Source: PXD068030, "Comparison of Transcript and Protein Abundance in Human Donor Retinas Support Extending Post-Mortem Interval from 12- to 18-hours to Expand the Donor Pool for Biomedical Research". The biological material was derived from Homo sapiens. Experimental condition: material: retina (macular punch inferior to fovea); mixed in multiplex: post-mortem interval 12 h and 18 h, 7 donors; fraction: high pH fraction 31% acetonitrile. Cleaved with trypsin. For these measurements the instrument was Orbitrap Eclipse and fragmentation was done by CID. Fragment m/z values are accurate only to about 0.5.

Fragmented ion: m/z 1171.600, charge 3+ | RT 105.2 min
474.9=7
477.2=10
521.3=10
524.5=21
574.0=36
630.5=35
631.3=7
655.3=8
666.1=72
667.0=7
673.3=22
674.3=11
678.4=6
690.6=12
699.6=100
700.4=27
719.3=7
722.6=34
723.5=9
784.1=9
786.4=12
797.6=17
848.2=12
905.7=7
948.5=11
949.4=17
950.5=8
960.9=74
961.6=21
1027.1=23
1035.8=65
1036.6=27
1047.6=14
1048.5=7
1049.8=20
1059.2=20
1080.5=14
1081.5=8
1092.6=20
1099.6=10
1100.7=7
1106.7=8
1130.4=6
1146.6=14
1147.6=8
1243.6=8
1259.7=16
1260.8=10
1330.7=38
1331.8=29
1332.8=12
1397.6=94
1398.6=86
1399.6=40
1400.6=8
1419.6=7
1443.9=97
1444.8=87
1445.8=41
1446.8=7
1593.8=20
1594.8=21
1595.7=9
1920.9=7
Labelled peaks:
y4	521.3
y8	949.4
y9	1080.5
y10	1243.6
y12	1397.6
y12²⁺	699.6
y14	1593.8
y14²⁺	797.6
y15²⁺	848.2
y16²⁺	905.7
y18²⁺	1035.8
b3	719.3
b5	948.5
b5²⁺	474.9
b6	1047.6
b6²⁺	524.5
b7	1146.6
b7²⁺	574.0
b8	1259.7
b8²⁺	630.5
b9	1330.7
b9²⁺	666.1
b10	1443.9
b10²⁺	722.6
b14²⁺	960.9
b16-H2O²⁺	1049.8
y8 M+1	950.5
b6 M+1	1048.5
y9 M+1	1081.5
b7 M+1	1147.6
b8 M+1	1260.8
b9 M+1	1331.8
y12 M+1	1398.6
b10 M+1	1444.8
y14 M+1	1594.8
Candidate: (tmtpro)-WIDTQVVLALPYDTPVPGYMNNTVNTMR
Estimated confidence: 0.99
Could also be: none close
Share of listed intensity explained: 73% | Cleavages seen: 15 of 27 | Source protein: Glycogen phosphorylase, liver form (PYGL, P06737) | Protein positions: 216-243 | Organism: Homo sapiens | Order taken from the database: W1-D3, T4-Q5, P11-Y12, P15-V16, P17-G18, N21-V24, N25-R28